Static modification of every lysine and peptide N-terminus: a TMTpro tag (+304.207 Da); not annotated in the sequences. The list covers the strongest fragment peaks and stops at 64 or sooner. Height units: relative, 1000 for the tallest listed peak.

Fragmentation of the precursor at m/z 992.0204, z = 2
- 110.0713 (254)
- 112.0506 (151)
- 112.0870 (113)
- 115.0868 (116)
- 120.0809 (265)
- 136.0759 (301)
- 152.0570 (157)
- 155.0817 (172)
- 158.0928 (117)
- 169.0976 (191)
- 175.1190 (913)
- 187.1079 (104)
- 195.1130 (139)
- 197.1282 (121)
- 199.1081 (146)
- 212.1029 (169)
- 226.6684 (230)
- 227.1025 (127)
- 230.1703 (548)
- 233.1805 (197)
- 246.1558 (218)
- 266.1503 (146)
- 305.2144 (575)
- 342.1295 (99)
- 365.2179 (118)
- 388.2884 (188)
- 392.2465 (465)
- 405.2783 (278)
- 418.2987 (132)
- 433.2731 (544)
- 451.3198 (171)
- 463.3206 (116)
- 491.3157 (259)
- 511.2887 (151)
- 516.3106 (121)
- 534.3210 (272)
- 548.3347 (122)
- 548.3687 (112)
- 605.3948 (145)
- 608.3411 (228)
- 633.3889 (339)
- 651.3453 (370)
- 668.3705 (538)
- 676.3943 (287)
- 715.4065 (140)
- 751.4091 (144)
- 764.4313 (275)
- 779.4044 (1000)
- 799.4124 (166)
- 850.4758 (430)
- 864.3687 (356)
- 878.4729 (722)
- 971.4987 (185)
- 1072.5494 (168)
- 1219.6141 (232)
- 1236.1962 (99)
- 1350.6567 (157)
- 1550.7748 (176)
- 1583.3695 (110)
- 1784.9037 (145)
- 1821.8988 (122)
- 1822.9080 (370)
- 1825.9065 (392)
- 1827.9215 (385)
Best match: QTVMFTATMPPAVER [0.99]
Molecular formula: C81[13C]7H144N20[15N]2O25S2; Precursor error: -1.4 ppm; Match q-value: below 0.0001; Protein match: Probable ATP-dependent RNA helicase DDX23 (DDX23, Q9BUQ8); Taxon: Homo sapiens; Measured neutral mass: 1982.026 Da
Marked peaks: immonium R-NH3 = 112.09, immonium F = 120.08, y1-NH3 = 158.09, y1 = 175.12, internal PPA = 266.15, intact tag = 305.21, internal PPAV = 365.22, a1 = 405.28, b1 = 433.27, b2-H2O = 516.31, b2 = 534.32, a3 = 605.39, b3 = 633.39, y6-NH3 = 651.35, y6 = 668.37, b4 = 764.43, y7 = 799.41, y9 = 971.50, y10 = 1072.55, y11 = 1219.61, y12 = 1350.66, y14 = 1550.77

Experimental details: Species of origin: Homo sapiens. Cleaved with trypsin. The fragmentation method was HCD, and the measurements were made on Orbitrap Exploris 480.